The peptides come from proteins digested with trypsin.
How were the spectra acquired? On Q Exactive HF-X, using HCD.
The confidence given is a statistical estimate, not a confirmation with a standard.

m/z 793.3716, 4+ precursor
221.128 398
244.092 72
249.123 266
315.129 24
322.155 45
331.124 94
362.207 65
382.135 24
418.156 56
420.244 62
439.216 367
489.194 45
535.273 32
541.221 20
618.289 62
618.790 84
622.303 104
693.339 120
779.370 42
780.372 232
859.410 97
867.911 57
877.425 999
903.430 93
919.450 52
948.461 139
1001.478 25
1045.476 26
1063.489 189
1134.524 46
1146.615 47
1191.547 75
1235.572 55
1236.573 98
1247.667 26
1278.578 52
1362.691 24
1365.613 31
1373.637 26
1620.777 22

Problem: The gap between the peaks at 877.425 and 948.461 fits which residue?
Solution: Spacing 71.036 -> alanine (A), residue mass 71.037.

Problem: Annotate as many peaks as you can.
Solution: 221.128 (a2), 244.092 (int. DQ), 249.123 (b2), 315.129 (int. ENA), 331.124 (int. TND), 362.207 (b3), 420.244 (y4), 439.216 (y9(2+)), 535.273 (y5), 622.303 (y6), 693.339 (y7), 780.372 (y8), 859.410 (y9-18), 867.911 (b15(2+)), 877.425 (y9), 903.430 (b16(2+)), 919.450 (b8), 948.461 (y10), 1045.476 (y11-18), 1063.489 (y11), 1134.524 (y12), 1146.615 (b10), 1191.547 (y13), 1247.667 (b11), 1278.578 (y14), 1362.691 (b12), 1365.613 (y15), 1620.777 (b14)

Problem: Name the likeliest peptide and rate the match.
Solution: {"TFLTNDQVKVTDEENASSGADAPSASDTTAK": "confident"}

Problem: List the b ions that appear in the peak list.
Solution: b2, b3, b8, b10, b11, b12, b14, b15 and b16.